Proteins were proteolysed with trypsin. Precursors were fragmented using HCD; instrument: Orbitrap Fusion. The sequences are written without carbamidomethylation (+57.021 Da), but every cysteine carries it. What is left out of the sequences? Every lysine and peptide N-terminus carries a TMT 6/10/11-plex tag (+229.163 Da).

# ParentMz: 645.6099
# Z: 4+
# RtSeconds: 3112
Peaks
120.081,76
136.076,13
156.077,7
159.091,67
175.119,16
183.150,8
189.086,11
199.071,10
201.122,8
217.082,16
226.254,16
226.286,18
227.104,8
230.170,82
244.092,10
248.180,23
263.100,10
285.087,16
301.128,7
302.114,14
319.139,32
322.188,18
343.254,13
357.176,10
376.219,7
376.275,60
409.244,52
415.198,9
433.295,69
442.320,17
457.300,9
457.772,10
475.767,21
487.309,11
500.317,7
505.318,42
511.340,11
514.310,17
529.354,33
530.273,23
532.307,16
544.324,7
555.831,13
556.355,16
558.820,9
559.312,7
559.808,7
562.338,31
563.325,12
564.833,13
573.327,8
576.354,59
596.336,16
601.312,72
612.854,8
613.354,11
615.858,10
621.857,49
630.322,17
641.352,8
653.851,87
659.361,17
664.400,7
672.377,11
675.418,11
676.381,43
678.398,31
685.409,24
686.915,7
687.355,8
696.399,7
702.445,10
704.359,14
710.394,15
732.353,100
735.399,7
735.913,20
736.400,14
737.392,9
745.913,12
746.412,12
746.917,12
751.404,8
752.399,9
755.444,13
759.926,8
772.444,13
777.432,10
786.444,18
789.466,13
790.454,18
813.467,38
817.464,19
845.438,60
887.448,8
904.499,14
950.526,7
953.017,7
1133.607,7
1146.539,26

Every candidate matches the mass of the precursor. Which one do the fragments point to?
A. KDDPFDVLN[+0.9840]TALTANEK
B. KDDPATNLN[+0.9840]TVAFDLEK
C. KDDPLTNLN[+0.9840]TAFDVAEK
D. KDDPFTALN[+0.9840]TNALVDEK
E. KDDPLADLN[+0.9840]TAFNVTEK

KDDPLTNLN[+0.9840]TAFDVAEK, listed as C.

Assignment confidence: almost certain, 98%
Ions assigned:
mz,ion
120.081,F immonium
230.170,intact tag
376.275,y1
409.244,b3^2+
457.772,b4^2+
487.309,y2-18
505.318,y2
514.310,b5^2+
555.831,b6-18^2+
564.833,b6^2+
576.354,y3
612.854,b7-18^2+
613.354,b7-17^2+
621.857,b7^2+
641.352,parent-17^4+
675.418,y4
678.398,b8^2+
702.445,b2
735.913,b9^2+
772.444,y5-18
777.432,b10-18^2+
786.444,b10^2+
790.454,y5
953.017,b13^2+